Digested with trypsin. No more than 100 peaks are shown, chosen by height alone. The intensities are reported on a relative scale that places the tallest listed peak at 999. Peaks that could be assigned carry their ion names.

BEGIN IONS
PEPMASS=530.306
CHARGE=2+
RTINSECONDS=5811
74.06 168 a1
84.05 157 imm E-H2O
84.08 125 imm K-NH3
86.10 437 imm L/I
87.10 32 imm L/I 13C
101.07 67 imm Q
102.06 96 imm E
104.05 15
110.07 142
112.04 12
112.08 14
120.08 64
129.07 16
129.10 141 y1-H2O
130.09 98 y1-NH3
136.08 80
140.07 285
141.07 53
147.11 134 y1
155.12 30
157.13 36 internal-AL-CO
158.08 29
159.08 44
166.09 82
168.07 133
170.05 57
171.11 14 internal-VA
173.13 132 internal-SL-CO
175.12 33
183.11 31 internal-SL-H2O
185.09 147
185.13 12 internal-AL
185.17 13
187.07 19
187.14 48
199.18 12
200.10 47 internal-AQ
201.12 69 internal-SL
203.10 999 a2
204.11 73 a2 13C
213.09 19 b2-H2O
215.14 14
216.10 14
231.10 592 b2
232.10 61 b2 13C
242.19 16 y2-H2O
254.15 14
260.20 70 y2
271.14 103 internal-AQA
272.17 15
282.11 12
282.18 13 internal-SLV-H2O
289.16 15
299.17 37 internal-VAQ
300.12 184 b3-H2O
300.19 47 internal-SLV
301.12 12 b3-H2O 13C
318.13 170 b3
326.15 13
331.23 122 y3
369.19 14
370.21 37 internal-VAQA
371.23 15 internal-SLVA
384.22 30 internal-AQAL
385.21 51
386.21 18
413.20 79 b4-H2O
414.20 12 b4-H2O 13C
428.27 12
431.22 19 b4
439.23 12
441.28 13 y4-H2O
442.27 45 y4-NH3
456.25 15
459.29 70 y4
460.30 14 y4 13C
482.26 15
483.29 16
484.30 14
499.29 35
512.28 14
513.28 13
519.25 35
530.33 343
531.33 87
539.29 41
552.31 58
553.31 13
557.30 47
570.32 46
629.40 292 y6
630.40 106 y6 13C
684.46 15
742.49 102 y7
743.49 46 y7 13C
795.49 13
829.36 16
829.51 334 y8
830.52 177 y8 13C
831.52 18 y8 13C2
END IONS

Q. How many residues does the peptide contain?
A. Residue count: 10.

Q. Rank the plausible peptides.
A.
- TESLVAQALK: near certain

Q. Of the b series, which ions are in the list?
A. b2, b3 and b4.